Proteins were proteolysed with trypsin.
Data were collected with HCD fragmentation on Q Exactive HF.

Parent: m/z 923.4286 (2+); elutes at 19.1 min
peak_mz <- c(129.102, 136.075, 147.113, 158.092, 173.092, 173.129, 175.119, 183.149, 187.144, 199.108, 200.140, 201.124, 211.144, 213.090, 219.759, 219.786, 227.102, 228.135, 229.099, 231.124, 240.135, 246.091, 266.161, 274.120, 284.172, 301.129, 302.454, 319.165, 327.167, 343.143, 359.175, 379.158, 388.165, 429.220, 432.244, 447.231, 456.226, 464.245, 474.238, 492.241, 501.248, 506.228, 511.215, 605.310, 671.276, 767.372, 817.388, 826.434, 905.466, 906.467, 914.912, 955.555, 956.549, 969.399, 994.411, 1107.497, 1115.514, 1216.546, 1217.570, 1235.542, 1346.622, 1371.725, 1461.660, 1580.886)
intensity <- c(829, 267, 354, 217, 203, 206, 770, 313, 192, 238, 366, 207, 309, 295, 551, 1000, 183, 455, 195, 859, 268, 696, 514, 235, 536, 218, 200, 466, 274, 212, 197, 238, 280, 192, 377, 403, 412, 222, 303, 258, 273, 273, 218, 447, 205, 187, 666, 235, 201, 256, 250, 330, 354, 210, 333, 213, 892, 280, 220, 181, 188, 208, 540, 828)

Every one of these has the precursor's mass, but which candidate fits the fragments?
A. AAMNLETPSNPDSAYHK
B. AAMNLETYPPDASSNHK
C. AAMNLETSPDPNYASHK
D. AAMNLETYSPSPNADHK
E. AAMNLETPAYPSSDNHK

Answer A: AAMNLETPSNPDSAYHK.

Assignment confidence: firm
Labelled peaks:
m/z 147.113: y1
m/z 284.172: y2
m/z 447.231: y3
m/z 605.310: y5
m/z 817.388: y7
m/z 1115.514: y10
m/z 1216.546: y11
m/z 274.120: b3
m/z 388.165: b4
m/z 501.248: b5
m/z 129.102: y1-H2O
m/z 266.161: y2-H2O
m/z 914.912: p-NH3 2+
m/z 359.175: internal MNL
m/z 511.215: internal PSNPD
m/z 671.276: internal PDSAYH
m/z 136.075: imm. Y